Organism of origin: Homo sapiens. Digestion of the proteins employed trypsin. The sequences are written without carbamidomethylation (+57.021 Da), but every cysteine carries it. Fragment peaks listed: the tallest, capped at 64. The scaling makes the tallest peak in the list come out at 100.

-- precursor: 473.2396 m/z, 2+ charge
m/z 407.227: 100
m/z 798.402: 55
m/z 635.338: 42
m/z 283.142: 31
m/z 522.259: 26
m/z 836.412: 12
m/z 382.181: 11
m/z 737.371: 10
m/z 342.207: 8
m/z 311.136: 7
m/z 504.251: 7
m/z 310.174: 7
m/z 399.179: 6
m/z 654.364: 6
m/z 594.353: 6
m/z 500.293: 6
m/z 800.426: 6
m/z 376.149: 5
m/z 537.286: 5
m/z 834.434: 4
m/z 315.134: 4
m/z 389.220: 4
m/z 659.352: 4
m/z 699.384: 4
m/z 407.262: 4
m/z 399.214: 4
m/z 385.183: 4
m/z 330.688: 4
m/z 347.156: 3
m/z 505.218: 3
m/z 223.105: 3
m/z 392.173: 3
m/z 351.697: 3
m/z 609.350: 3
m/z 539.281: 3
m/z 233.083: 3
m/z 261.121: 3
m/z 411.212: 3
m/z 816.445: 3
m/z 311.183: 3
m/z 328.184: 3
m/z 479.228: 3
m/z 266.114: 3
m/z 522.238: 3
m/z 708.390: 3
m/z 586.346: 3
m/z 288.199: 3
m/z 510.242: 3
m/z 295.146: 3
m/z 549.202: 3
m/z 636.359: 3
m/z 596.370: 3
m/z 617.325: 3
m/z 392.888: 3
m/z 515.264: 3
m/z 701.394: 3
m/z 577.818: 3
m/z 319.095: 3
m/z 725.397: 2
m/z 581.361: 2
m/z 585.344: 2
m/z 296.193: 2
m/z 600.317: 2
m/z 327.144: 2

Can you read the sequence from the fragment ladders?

The precursor sits at m/z 473.2396 with charge 2+, so the neutral mass is 944.465 Da.

With water plus a proton (19.018) as the starting point, the y ladder from the C-terminus reads:
y2 310.174: +291.156 = possibly K + Y
y3 407.227: +97.053 = P
y4 522.259: +115.032 = D
y5 635.338: +113.079 = L/I
y6 798.402: +163.064 = Y
Last y -> MH+ (whole peptide): 147.07 = F

Combined: FYLDP[291.156 Da]. These steps give only the mass of each gap. L is written for L/I.

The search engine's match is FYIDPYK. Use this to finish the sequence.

291.156 Da is YK, whose residues add up to 291.158.
Its calculated mass is 944.464 Da, and the precursor gives 944.465.

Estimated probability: 0.99
Assignments: {"internal PY": 261.121, "a2": 283.142, "y2": 310.174, "b2": 311.136, "internal DPY": 376.149, "y3-H2O": 389.220, "y3": 407.227, "y4-H2O": 504.251, "y4": 522.259, "y5-H2O": 617.325, "y5": 635.338, "y6": 798.402}